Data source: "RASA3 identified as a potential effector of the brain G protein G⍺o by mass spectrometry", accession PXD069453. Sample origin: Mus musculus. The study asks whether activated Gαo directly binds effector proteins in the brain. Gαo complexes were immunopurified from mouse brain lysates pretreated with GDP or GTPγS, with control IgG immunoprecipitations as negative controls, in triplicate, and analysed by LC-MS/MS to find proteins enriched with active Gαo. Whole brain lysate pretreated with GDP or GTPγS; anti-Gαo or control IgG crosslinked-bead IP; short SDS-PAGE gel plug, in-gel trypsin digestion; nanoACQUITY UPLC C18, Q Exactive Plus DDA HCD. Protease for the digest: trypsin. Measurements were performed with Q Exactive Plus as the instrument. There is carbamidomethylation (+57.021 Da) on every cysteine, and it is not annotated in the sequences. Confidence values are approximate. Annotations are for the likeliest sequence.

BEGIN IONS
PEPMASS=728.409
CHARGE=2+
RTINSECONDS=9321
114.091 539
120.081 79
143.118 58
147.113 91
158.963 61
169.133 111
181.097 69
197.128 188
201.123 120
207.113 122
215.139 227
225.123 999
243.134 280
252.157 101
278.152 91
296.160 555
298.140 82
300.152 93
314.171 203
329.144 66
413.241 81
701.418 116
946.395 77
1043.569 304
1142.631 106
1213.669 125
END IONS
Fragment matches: 147.113 -> y(1) +K, 701.418 -> y(6), 1043.569 -> y(9) +NDI, 1142.631 -> y(10) +V, 1213.669 -> y(11) +A, 243.134 -> b(2) +[+42.0106]-VT, 314.171 -> b(3) +A, 413.241 -> b(4) +V, 225.123 -> b(2)-H2O, 296.160 -> b(3)-H2O, 114.091 -> a(1), 215.139 -> a(2), 300.152 -> DIA internal, 329.144 -> VND internal
Hits:
#1 [+42.0106]-VTAVNDIAEQLLK	35%
#2 something else	65%
Observed mass: 1454.803 Da